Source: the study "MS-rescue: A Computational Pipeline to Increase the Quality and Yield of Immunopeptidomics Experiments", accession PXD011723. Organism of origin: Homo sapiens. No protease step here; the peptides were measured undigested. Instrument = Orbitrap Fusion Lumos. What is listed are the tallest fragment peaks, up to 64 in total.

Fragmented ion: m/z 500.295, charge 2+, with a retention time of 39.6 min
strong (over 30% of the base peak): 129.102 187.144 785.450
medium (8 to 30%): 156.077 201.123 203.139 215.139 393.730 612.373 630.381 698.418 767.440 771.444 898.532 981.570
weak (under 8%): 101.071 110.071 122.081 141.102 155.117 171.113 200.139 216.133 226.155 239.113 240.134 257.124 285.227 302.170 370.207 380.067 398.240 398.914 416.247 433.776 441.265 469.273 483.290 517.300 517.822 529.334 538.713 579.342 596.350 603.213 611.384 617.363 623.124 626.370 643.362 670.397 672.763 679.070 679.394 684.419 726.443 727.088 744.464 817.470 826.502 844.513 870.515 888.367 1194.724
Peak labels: y1 at 156.077, y2 at 257.124, y3 at 370.207, y4 at 483.290, y5 at 611.384, y6 at 698.418, y7 at 785.450, y8 at 898.532, b2 at 215.139, b3 at 302.170, b5 at 517.300, b6 at 630.381, b8 at 844.513, y2-H2O at 239.113, y7-H2O at 767.440, b6-H2O at 612.373, b7-NH3 at 726.443, b8-H2O at 826.502, a2 at 187.144, int(LS) at 201.123, int(SK) at 216.133, int(LSSK) at 416.247, immonium H at 110.071
Ranked matches:
- TLSSKLLTH: 99%
Mods: none
Theoretical neutral mass: 998.5760 Da
Intensity explained: 61%
Backbone bonds with an ion: 8 of 8
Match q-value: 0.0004
Source protein: T-complex protein 1 subunit beta (CCT2, P78371)
Location: 166-174
Organism: Homo sapiens
Stretches of unproven order: none